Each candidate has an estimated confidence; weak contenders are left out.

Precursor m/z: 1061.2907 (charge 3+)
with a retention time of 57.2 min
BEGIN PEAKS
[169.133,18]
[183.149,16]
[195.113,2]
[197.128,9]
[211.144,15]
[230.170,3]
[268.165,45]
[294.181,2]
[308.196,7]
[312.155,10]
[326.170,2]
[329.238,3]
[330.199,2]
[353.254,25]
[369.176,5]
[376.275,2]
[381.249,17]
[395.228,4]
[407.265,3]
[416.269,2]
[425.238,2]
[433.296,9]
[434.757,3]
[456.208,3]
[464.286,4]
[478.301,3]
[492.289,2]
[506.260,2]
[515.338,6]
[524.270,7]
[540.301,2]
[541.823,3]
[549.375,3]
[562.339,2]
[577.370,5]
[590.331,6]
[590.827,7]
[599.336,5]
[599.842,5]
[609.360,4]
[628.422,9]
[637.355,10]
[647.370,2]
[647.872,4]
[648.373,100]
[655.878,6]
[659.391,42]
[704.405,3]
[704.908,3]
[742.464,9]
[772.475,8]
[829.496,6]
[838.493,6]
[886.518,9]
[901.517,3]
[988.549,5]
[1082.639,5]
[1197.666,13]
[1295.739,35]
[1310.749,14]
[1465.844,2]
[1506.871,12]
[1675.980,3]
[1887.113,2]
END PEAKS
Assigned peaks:
- 376.275: y1
- 433.296: y2
- 562.339: y3
- 659.391: y4
- 330.199: y4 2+
- 772.475: y5
- 901.517: y6
- 988.549: y7
- 599.842: y9 2+
- 1295.739: y10
- 648.373: y10 2+
- 704.908: y11 2+
- 1465.844: y12
- 1675.980: y14
- 838.493: y14 2+
- 329.238: b1
- 416.269: b2
- 515.338: b3
- 628.422: b4
- 742.464: b5
- 829.496: b6
- 886.518: b7
- 1082.639: b9
- 1197.666: b10
- 1310.749: b11
- 1506.871: b13
- 1887.113: b17
- 169.133: int PV-CO
- 183.149: int LP-CO
- 195.113: int PP
- 197.128: int PV
- 211.144: int LP
- 268.165: int PLG
- 294.181: int PVP
- 308.196: int LPP
- 312.155: int PVD
- 326.170: int DLP
- 369.176: int GPVD
- 381.249: int PLGL
- 395.228: int PPLS
- 407.265: int LPVP
- 425.238: int PVDL
- 464.286: int PVPLG
- 478.301: int PLGLP
- 524.270: int PPLSE
- 540.301: int PLSEL
- 577.370: int PVPLGL
- 637.355: int PPLSEL
- 230.170: cleaved tag
Possible identities:
- [TMT6plex]-VSVLNSGPVDLPVPLGLPPLSELPEGK[TMT6plex] (99%)
Theoretical neutral mass: 3180.8415 Da | Bonds covered: 22 of 26 | Source protein: Uncharacterized protein (DQK91_07170, A0A6P1ZM83) | Residues: 99-125 | Species: Oceanidesulfovibrio marinus | Precursor neutral mass: 3180.850 Da | Residues whose order the peaks leave open: P8-V9, P12-V13, P14-L15, P19-L20

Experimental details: The sample comes from Oceanidesulfovibrio marinus. Sample details: run type: fraction series; strain: CS1; material: cells. The peptides result from digestion with trypsin. The peptide ions were fragmented by HCD; the mass spectrometer was Q Exactive Plus.